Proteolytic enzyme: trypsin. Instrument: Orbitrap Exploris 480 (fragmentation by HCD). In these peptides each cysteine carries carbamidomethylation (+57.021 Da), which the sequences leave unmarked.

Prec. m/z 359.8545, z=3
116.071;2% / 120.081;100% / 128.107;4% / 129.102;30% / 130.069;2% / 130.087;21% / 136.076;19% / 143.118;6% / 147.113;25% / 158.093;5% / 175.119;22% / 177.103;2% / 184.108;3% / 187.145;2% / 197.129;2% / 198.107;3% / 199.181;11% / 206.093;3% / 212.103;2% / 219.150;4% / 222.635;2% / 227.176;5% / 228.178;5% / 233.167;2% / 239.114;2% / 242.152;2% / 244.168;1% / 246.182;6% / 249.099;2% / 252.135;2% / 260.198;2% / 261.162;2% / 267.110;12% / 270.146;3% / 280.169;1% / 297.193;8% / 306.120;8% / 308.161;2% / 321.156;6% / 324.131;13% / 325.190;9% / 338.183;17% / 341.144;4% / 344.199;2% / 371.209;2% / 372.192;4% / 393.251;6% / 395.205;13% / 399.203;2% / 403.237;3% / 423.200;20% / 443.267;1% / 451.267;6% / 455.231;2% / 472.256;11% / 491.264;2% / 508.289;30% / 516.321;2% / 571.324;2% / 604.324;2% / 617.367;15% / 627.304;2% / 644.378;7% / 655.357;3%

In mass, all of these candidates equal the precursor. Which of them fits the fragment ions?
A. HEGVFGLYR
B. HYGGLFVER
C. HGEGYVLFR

Selected: A, HEGVFGLYR.

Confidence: 99%
Explained peaks:
120.081,F immonium
136.076,Y immonium
158.093,y1-NH3
175.119,y1
212.103,b4^2
239.114,a2
249.099,b2-H2O
267.110,b2
306.120,b3-H2O
321.156,y2-NH3
324.131,b3
338.183,y2
395.205,a4
423.200,b4
451.267,y3
491.264,y4-NH3
508.289,y4
655.357,y5